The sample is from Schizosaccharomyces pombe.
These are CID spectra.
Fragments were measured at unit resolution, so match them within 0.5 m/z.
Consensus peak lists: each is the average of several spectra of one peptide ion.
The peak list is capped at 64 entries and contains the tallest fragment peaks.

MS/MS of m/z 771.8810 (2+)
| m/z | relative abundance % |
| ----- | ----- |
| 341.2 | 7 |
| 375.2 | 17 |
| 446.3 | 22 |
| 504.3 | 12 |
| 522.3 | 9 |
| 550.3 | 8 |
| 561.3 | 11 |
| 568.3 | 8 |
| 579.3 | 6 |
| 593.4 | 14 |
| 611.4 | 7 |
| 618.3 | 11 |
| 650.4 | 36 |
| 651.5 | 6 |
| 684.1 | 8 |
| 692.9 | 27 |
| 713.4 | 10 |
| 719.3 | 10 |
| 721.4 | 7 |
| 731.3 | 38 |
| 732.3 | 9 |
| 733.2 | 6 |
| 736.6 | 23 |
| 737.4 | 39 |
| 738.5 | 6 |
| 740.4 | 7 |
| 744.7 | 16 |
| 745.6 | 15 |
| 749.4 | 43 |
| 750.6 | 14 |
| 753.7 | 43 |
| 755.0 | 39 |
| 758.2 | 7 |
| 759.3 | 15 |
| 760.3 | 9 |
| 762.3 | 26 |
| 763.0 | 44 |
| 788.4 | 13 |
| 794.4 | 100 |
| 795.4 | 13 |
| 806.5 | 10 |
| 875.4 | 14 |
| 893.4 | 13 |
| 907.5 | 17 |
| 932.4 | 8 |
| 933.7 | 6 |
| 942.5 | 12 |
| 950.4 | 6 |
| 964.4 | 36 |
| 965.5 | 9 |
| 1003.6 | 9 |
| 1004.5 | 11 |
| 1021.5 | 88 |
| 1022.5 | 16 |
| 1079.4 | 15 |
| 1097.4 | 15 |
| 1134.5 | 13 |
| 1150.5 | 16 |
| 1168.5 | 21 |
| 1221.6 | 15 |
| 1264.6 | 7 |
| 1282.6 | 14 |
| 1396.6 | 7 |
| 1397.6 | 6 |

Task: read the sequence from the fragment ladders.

The 2+ precursor at m/z 771.8810 corresponds to a neutral mass of 1541.747 Da.

y ions, from the C-terminus, starting at water plus a proton (19.018):
y 375.2: +356.2 = an unread stretch
y 446.3: +71.1 = A
y 593.4: +147.1 = F
y 650.4: +57.0 = G
y 737.4: +87.0 = S
y 794.4: +57.0 = G
y 907.5: +113.1 = L/I
y 964.4: +56.9 = G
y 1021.5: +57.1 = G
y 1134.5: +113.0 = L/I
y 1221.6: +87.1 = S
Between the last y ion and the whole peptide (MH+): 321.2 = an unread stretch

b series, read from the N-terminus, starting from a proton (1.007):
b 522.3: +521.3 = an unread stretch
b 579.3: +57.0 = G
b 749.4: +170.1 = possibly A + V, or G + L/I (order not shown)
b 806.5: +57.1 = G
b 893.4: +86.9 = S
b 950.4: +57.0 = G
b 1097.4: +147.0 = F
b 1168.5: +71.1 = A
b 1282.6: +114.1 = N
b 1396.6: +114.0 = N
Subtract the last b ion from the whole peptide (MH+, less water): 128.1 = K/Q

So far the sequence reads [321.2 Da]SLGGLGSGFANN(K/Q), with masses in place of the unread parts. L is written for L/I.

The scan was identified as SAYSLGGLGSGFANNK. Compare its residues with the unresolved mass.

The gap of 321.2 is SAY, calculated 321.132.
Peptide mass: 1541.747 Da (calculated).

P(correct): 0.99
What each peak is: y3 at 375.2 | y4 at 446.3 | b5-18 at 504.3 | b5 at 522.3 | b6-18 at 561.3 | b6 at 579.3 | y5 at 593.4 | y13(2+) at 611.4 | b7-18 at 618.3 | y6 at 650.4 | y6 M+1 at 651.5 | y14(2+) at 692.9 | y7-18 or y15-18(2+) at 719.3 | a8 at 721.4 | b8-18 at 731.3 | b8-18 M+1 at 732.3 | y7 at 737.4 | y7 M+1 at 738.5 | b8 at 749.4 | b8 M+1 at 750.6 | parent-18(2+) at 763.0 | b9-18 at 788.4 | y8 at 794.4 | y8 M+1 at 795.4 | b9 at 806.5 | b10-18 at 875.4 | b10 at 893.4 | y9 at 907.5 | b11-18 at 932.4 | b11 at 950.4 | y10 at 964.4 | y10 M+1 at 965.5 | y11-17 at 1004.5 | y11 at 1021.5 | y11 M+1 at 1022.5 | b12 at 1097.4 | y12 at 1134.5 | b13-18 at 1150.5 | b13 at 1168.5 | y13 at 1221.6 | b14-18 at 1264.6 | b14 at 1282.6 | b15 at 1396.6 | b15 M+1 at 1397.6